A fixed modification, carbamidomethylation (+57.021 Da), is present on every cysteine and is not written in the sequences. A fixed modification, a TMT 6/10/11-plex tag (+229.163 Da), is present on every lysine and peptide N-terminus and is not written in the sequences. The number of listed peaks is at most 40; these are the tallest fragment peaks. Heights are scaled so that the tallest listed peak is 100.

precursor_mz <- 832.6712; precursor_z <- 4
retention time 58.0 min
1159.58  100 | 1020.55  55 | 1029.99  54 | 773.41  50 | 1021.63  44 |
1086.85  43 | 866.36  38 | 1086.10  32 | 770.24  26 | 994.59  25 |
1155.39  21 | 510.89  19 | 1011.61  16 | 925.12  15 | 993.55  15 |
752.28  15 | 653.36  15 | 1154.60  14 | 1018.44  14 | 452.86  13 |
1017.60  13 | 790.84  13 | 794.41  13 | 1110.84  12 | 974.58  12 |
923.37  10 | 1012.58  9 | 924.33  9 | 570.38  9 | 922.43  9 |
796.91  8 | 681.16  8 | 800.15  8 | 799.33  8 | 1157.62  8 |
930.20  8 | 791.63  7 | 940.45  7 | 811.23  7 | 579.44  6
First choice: EFFVTSAPWSVIDQQAIHPELNGATYR with a sodium ion in place of a proton (+21.982 Da) (unlocalised) (good, 90%)
Organism: Homo sapiens
Neutral mass: 3326.656 Da
Fragment annotation:
1159.58  100 (?) | 1020.55  55 (y9+) | 1029.99  54 (b16++) | 773.41  50 (y20+++) | 1021.63  44 (y9+ iso1) |
1086.85  43 (?) | 866.36  38 (b13++) | 1086.10  32 (b17++) | 770.24  26 (?) | 994.59  25 (?) |
1155.39  21 (?) | 510.89  19 (y9++) | 1011.61  16 (b7+) | 925.12  15 (?) | 993.55  15 (b7-H2O+) |
752.28  15 (b4+) | 653.36  15 (b3+) | 1154.60  14 (b18++) | 1018.44  14 (?) | 452.86  13 (?) |
1017.60  13 (y18++) | 790.84  13 (?) | 794.41  13 (y7+) | 1110.84  12 (y19++) | 974.58  12 (?) |
923.37  10 (y8+) | 1012.58  9 (b7+ iso1) | 924.33  9 (?) | 570.38  9 (?) | 922.43  9 (b6-H2O+) |
796.91  8 (y21+++) | 681.16  8 (?) | 800.15  8 (?) | 799.33  8 (y14++) | 1157.62  8 (y10+) |
930.20  8 (b14++) | 791.63  7 (?) | 940.45  7 (b6+) | 811.23  7 (?) | 579.44  6 (y10++)

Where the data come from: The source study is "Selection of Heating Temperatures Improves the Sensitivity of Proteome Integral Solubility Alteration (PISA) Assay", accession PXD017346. This one is from Homo sapiens. Conditions of this sample: material: cell line lysate. Proteolysis was carried out with trypsin. Mass spectrometer: Orbitrap Fusion. Fragmentation method: CID. The fragment scans are low resolution (about ±0.5 m/z).